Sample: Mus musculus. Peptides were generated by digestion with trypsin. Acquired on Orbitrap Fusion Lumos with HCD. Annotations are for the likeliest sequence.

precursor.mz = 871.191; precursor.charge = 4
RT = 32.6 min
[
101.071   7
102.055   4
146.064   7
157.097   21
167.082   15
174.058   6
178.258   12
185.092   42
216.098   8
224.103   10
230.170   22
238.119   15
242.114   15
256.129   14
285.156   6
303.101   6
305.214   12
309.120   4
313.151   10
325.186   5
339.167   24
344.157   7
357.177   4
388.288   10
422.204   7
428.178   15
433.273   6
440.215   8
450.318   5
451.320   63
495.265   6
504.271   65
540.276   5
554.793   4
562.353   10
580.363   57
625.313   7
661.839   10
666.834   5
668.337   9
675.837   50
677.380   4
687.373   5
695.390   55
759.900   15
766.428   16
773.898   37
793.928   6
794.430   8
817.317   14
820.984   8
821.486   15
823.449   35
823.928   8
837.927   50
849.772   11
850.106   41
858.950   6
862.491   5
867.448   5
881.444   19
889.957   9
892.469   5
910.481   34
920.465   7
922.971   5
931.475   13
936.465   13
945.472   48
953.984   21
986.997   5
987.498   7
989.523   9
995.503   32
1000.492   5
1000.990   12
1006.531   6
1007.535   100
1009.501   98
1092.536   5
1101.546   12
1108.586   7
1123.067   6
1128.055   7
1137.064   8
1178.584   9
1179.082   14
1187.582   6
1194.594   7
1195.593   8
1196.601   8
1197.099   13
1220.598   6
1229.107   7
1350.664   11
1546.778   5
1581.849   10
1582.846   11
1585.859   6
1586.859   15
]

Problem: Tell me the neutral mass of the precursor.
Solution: 3480.735 Da; that is (m/z − 1.00728) times 4.

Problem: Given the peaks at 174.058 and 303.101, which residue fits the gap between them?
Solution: A gap of 129.043 fits glutamate (E), residue mass 129.043.

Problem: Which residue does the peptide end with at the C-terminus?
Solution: K, lysine.

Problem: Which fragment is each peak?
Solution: 1007.535 (y7) | 1009.501 (b15++) | 504.271 (y7++) | 451.320 (y1) | 580.363 (y2) | 695.390 (y3) | 675.837 (b9++) | 837.927 (b12++) | 945.472 (b14++) | 185.092 (internal PS) | 773.898 (b11++) | 823.449 (y5) | 910.481 (y6) | 157.097 (internal PS-CO) | 881.444 (b13++) | 766.428 (y4) | 242.114 (internal PSG) | 428.178 (internal PSGAD) | 238.119 (internal PSA-H2O) | 167.082 (internal PS-H2O) | 256.129 (internal PSA) | 1179.082 (b19-NH3++) | 817.317 (b7) | 936.465 (b14-H2O++) | 1101.546 (b17++) | 305.214 (cleaved tag) | 1000.990 (b15-NH3++) | 1350.664 (b9) | 224.103 (internal PSG-H2O) | 313.151 (internal QPS) | 562.353 (y2-H2O) | 989.523 (y7-H2O) | 1178.584 (b19-H2O++) | 668.337 (internal PVQSQQ) | 216.098 (internal QS) | 1137.064 (b18++) | 1229.107 (b20-H2O++) | 146.064 (a1) | 1108.586 (y8) | 625.313 (b8++) | 101.071 (imm(Q)) | 1128.055 (b18-H2O++) | 344.157 (internal QSQ) | 495.265 (y7-H2O++) | 1187.582 (b19++) | 174.058 (b1) | 303.101 (b2) | 325.186 (internal PVQ) | 892.469 (y6-H2O) | 666.834 (b9-H2O++) | 1000.492 (b15-H2O++) | 1092.536 (b17-H2O++) | 1546.778 (b11) | 540.276 (internal PVQSQ) | 102.055 (imm(E)) | 554.793 (y8++) | 357.177 (internal PSAT) | 677.380 (y3-H2O)

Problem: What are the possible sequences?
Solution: (+42.01)-MEEGGRDK(+304.21)TPVQSQQPSATTPSGADEK(+304.21) (confidence 0.99)

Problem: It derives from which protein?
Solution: 26S proteasome non-ATPase regulatory subunit 2 (Psmd2, Q8VDM4), residues 1 to 27.

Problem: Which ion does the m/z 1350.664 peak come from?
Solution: The ion b9 accounts for m/z 1350.664: the first 9 residues (MEEGGRDKT), charge 1+.

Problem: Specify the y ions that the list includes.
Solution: y1, y2, y3, y4, y5, y6, y7 and y8.